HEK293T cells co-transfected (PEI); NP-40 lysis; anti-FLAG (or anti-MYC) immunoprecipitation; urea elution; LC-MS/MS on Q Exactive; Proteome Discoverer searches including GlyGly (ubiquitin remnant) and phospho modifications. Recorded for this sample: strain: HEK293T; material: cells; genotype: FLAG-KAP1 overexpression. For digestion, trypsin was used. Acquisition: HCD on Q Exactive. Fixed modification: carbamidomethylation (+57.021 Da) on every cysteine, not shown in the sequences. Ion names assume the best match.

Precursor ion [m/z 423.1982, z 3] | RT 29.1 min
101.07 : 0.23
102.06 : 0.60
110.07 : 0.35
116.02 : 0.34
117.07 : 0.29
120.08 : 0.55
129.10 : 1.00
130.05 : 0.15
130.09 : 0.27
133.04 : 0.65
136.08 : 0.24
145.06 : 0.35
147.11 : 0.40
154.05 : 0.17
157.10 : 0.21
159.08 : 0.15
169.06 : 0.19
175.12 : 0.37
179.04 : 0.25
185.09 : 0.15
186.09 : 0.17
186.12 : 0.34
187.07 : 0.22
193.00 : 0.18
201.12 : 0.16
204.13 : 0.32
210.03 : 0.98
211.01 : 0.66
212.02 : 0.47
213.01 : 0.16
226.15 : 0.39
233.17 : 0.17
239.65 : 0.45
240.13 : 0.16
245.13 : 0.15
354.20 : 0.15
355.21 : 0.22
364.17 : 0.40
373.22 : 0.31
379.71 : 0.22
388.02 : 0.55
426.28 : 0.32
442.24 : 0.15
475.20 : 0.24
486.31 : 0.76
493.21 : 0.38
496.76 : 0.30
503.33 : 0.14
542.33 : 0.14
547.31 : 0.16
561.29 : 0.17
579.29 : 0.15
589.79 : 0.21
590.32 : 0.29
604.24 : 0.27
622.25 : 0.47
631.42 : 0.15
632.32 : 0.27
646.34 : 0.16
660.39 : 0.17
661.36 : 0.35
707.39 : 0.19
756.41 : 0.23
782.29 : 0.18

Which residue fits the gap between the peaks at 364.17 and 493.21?
They sit 129.04 apart, and that matches glutamate (E) (residue mass 129.04).

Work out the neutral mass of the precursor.
1266.573 Da, which is the difference m/z − 1.00728 multiplied by 3.

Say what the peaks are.
129.10 -> y1-H2O; 486.31 -> b4; 133.04 -> immonium C(cam); 102.06 -> immonium E; 120.08 -> immonium F; 622.25 -> y5; 147.11 -> y1; 364.17 -> y3; 226.15 -> b2; 493.21 -> y4; 186.12 -> y2-H2O; 204.13 -> y2; 373.22 -> b3; 604.24 -> y5-H2O; 130.09 -> y1-NH3; 475.20 -> y4-H2O; 355.21 -> b3-H2O; 782.29 -> y6; 646.34 -> b5

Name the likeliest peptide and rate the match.
KPFICEECGK [99%]